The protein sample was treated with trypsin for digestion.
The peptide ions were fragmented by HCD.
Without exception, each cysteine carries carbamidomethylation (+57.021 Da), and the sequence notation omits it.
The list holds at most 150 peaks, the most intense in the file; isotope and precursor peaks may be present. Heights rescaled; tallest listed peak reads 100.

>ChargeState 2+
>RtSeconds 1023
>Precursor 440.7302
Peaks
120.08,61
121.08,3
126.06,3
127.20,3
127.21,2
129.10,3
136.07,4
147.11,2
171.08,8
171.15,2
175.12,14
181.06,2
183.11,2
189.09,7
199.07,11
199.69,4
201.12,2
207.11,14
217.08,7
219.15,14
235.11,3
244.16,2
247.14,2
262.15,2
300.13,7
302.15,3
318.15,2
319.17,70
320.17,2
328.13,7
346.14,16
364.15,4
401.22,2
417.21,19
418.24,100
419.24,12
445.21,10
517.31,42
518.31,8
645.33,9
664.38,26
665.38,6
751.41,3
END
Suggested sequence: ESFVVGSR 99%
Chemical formula: C38H61N11O13
Precursor error: +0.9 ppm
Matched intensity: 84%
Bond coverage: 7 of 7
Measured neutral mass: 879.446 Da
Residues the ladder does not order: none
Peak labels:
418.24: y4
319.17: y3
120.08: immonium F
517.31: y5
664.38: y6
346.14: b3-H2O
219.15: int. FV-CO
175.12: y1
207.11: int. SF-CO
419.24: y4 M+1
199.07: b2-H2O
445.21: b4-H2O
518.31: y5 M+1
189.09: a2
217.08: b2
665.38: y6 M+1
364.15: b3
751.41: y7
235.11: int. SF
302.15: y3-NH3
121.08: immonium F M+1
247.14: int. FV
401.22: y4-NH3
320.17: y3 M+1
262.15: y2